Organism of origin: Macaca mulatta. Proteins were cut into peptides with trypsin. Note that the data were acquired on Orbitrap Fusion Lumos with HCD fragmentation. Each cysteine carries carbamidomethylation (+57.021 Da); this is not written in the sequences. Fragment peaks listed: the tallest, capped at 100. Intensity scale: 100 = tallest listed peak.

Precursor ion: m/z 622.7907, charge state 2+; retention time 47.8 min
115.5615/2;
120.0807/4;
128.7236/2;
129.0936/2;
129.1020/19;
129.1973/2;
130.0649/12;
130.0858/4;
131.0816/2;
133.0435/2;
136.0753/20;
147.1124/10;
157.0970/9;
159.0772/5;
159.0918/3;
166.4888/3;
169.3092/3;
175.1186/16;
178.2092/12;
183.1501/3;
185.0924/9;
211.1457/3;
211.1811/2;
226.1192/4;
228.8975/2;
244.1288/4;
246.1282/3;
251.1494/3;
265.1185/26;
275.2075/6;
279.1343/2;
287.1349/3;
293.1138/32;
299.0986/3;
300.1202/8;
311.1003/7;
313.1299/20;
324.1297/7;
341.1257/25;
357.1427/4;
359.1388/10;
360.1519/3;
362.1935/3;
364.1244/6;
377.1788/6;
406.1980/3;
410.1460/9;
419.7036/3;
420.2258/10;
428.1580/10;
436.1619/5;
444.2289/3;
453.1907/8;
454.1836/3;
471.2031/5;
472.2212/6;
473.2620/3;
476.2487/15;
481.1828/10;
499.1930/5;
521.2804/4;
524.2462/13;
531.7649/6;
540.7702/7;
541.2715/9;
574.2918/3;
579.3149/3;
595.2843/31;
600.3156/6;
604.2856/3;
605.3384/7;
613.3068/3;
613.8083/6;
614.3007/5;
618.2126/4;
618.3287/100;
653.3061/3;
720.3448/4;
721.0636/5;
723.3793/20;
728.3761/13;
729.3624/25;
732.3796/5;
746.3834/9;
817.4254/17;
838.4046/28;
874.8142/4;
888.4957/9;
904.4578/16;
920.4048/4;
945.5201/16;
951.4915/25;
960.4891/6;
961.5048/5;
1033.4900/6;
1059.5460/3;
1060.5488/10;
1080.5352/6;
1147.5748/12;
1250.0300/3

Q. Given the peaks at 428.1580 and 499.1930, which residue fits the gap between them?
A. The distance between the peaks is 71.0350, which fits the residue mass of alanine (A), 71.0371.

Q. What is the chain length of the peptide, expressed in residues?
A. The peptide has 11 residues.

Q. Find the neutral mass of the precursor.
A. 1243.567 Da. Working: subtract the proton mass 1.00728 from the m/z, then multiply by 2.

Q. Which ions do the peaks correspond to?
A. 147.1124 y1+, 420.2258 y3+, 521.2804 y4+, 618.3287 y5+, 746.3834 y6+, 817.4254 y7+, 904.4578 y8+, 1147.5748 y10+, 574.2918 y10++, 341.1257 b3+, 428.1580 b4+, 499.1930 b5+, 129.1020 y1-H2O+, 130.0858 y1-NH3+, 600.3156 y5-H2O+, 728.3761 y6-H2O+, 729.3624 y6-NH3+, 410.1460 b4-H2O+, 481.1828 b5-H2O+, 313.1299 a3+, 471.2031 a5+, 287.1349 int SAQ, 359.1388 int PTC, 472.2212 int PTCI, 133.0435 Imm-C(cam), 159.0918 Imm-W

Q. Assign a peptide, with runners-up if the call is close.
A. N(-17.03)GWSAQPTCIK
Conf.: 90%